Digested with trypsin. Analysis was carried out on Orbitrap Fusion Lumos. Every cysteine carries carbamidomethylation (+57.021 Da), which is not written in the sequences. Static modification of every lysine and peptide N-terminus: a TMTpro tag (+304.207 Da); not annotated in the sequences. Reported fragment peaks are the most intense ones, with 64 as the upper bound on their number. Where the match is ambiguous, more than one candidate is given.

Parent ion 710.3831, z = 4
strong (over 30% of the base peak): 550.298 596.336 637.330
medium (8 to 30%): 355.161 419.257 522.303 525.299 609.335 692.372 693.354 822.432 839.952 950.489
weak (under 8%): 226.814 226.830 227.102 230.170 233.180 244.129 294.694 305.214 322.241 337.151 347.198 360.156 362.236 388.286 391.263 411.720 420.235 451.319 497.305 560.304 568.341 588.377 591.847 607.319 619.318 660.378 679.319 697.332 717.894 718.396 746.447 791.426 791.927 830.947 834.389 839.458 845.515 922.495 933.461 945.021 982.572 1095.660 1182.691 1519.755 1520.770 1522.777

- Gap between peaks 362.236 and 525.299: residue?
  The interval measures 163.063 and matches tyrosine (Y), residue mass 163.063.

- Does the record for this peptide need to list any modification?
  No, nothing to report.

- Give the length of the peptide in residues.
  20 amino acid residues.

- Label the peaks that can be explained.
  294.694 → y2(2+)
305.214 → intact tag
337.151 → int(PEQ-H2O)
355.161 → int(PEQ)
360.156 → int(PFD)
362.236 → b1
451.319 → y1
497.305 → a2
525.299 → b2
560.304 → y12(3+)
568.341 → a3
588.377 → y2
591.847 → y8(2+)
596.336 → b3
660.378 → y9(2+)
697.332 → int(PFDHSL)
717.894 → y10(2+)
718.396 → y10(2+) 13C
746.447 → y4
791.426 → y11(2+)
791.927 → y11(2+) 13C
822.432 → b5
830.947 → y12-H2O(2+)
839.952 → y12(2+)
845.515 → y5
922.495 → a6
933.461 → b6-NH3
945.021 → y14(2+)
950.489 → b6
982.572 → y6
1095.660 → y7
1182.691 → y8

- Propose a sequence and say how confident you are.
  GYAPEQPIPFDHSLHVGTHK
Assignment confidence: 0.99

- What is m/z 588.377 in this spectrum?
  At m/z 588.377 the ion is y2, which denotes the last 2 residues (HK), charge 1+.